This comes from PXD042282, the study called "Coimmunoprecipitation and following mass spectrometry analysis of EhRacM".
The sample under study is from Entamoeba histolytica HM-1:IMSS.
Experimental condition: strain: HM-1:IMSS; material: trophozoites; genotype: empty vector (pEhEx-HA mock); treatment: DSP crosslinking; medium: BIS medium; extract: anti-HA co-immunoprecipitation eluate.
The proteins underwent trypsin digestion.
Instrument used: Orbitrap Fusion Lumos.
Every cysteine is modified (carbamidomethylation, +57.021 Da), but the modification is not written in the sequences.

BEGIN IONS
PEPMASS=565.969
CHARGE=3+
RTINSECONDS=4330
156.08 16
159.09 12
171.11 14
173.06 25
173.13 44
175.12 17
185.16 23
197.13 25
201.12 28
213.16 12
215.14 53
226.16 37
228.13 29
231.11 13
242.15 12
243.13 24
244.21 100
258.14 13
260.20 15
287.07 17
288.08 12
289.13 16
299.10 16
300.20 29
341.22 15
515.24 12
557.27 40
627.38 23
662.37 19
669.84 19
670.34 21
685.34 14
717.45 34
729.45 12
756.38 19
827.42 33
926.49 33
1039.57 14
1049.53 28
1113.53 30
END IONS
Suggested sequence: DGSGLGAVIVAAAVACKH
Estimated probability: 90%
Competing matches: none in contention
PTMs: only the fixed ones
Monoisotopic mass: 1694.8774 Da
Bonds covered: 8 of 17
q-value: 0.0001
Taxon: Entamoeba histolytica
Stretches of unproven order: D1-G2, S3-V8, A13-V14, A15-K17
Ions assigned:
y(1)	156.08
b(2)	173.06
b(4)-H2O	299.10
y(4)	515.24
y(6)	685.34
y(7)	756.38
y(8)	827.42
y(9)	926.49
y(10)	1039.57